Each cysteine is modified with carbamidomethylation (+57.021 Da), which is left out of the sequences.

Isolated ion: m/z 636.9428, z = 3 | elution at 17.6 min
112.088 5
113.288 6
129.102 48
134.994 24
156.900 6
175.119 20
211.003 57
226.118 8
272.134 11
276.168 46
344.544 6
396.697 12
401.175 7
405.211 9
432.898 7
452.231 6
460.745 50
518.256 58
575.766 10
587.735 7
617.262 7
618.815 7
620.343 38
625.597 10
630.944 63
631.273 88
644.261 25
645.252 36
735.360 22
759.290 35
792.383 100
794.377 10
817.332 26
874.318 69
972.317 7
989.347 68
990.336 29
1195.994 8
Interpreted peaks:
  175.119 y1
  276.168 y2
  405.211 y3
  620.343 y5
  735.360 y6
  792.383 y7
  396.697 y7++
  460.745 y8++
  518.256 y9++
  575.766 y10++
  272.134 b2
  401.175 b3
  644.261 b5
  759.290 b6
  874.318 b7
  989.347 b8
  587.735 b10++
  645.252 b11++
  817.332 b14++
  452.231 y8-NH3++
  972.317 b8-NH3
  630.944 prec-H2O+++
  631.273 prec-NH3+++
  112.088 immonium R-NH3
Proposed sequence: RDEQDDDDKGDSKETR
Probability correct: 99%
Other possibilities: none found
Precursor error: -1.4 ppm
Share of listed intensity explained: 78%
Source protein: Golgi phosphoprotein 3 (GOLPH3, Q9H4A6)
Residues: 44-59
Organism: Homo sapiens
Neutral mass: 1907.807 Da
Residues whose order the peaks leave open: R1-D2, Q4-D5, S12-K13

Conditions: Origin (species): Homo sapiens. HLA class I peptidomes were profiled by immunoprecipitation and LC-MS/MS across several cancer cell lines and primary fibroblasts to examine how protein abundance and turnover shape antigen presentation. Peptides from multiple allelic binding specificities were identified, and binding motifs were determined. Conditions of this sample: strain: HCC1143; material: cells; extract: HLA class I bound peptides (immunoprecipitation); method: Q Exactive. Fragment ions were generated by HCD.